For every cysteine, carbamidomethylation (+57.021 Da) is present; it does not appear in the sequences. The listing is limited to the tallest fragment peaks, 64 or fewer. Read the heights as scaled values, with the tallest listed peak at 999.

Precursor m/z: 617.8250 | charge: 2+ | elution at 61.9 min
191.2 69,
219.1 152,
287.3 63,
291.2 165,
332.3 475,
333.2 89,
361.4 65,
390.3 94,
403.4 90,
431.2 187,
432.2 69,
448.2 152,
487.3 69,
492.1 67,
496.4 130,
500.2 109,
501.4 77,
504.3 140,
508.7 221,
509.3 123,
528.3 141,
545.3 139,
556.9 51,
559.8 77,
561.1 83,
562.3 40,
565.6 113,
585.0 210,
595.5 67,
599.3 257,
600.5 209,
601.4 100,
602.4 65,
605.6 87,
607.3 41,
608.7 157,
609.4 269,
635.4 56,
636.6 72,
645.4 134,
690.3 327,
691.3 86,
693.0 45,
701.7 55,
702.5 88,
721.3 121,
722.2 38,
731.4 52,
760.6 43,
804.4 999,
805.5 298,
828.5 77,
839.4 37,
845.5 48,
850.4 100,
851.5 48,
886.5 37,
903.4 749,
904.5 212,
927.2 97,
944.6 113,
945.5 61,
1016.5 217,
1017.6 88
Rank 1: AFIVNADNVGSK
Confidence: firm, 99%
Modifications: none
Monoisotopic mass: 1233.6354 Da
Mass error: +0.1 ppm
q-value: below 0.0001
Source protein: 60S acidic ribosomal protein P0 (CGI_10010682, K1QWX2)
Species: Magallana gigas
Observed mass: 1233.635 Da
Annotation: [(191.2, "a2"), (219.1, "b2"), (291.2, "y3"), (332.3, "b3"), (390.3, "y4"), (431.2, "b4"), (432.2, "b4 M+1"), (487.3, "y5-NH3"), (504.3, "y5"), (508.7, "y10++"), (528.3, "b5-NH3"), (545.3, "b5"), (599.3, "b6-NH3"), (608.7, "precursor-H2O++"), (690.3, "y7"), (691.3, "y7 M+1"), (731.4, "b7"), (804.4, "y8"), (805.5, "y8 M+1"), (828.5, "b8-NH3"), (845.5, "b8"), (886.5, "y9-NH3"), (903.4, "y9"), (904.5, "y9 M+1"), (944.6, "b9"), (945.5, "b9 M+1"), (1016.5, "y10"), (1017.6, "y10 M+1")]

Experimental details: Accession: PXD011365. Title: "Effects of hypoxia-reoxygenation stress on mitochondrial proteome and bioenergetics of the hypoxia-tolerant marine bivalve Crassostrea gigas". The sample material stems from Magallana gigas. enzyme=trypsin. Fragmentation was done with CID. The fragment scans are low resolution (about ±0.5 m/z).